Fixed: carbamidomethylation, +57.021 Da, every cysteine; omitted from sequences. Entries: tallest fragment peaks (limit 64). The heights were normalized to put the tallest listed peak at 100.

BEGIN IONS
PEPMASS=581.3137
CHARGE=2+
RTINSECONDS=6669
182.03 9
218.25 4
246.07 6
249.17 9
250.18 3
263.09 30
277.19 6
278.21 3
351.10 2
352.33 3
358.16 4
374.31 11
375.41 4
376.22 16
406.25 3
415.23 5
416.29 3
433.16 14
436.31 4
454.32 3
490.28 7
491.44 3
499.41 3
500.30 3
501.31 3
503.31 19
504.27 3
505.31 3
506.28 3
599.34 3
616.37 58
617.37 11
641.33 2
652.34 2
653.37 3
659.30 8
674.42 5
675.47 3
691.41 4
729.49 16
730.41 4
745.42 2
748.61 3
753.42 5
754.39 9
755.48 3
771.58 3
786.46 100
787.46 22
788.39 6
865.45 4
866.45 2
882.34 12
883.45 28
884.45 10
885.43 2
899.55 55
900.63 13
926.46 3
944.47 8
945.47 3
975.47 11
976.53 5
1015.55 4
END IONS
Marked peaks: 218.25: y2 +AK, 374.31: y4 +GV, 503.31: y5 +E, 616.37: y6 +L, 729.49: y7 +I, 786.46: y8 +G, 899.55: y9 +I, 263.09: b2 +DM(+15.99), 376.22: b3 +I, 433.16: b4 +G, 659.30: b6 +IL, 788.39: b7 +E, 944.47: b9 +GV, 1015.55: b10 +A, 599.34: y6-NH3, 358.16: b3-H2O, 415.23: b4-H2O, 641.33: b6-H2O, 926.46: b9-H2O, 375.41: y4 M+1, 504.27: y5 M+1, 617.37: y6 M+1, 730.41: y7 M+1, 787.46: y8 M+1, 900.63: y9 M+1, 945.47: b9 M+1
Leading candidate: DM(+15.99)IGILEGVAK
Probability correct: 0.99
Chemical formula: C50H88N12O17S
Explained intensity: 68%
Backbone bonds with an ion: 8 of 10
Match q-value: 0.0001
Taxon: Bdellovibrio bacteriovorus
Observed mass: 1160.613 Da

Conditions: Conditions of this sample: organism: Bdellovibrio bacteriovorus; material: cells; extract: sucrose gradient top fraction (soluble cytosolic proteins); method: LTQ Orbitrap Velos, CID, 120 min stepped gradient. The proteins underwent trypsin digestion. Fragmentation: CID. Low-resolution MS/MS; allow 0.5 m/z on fragment masses.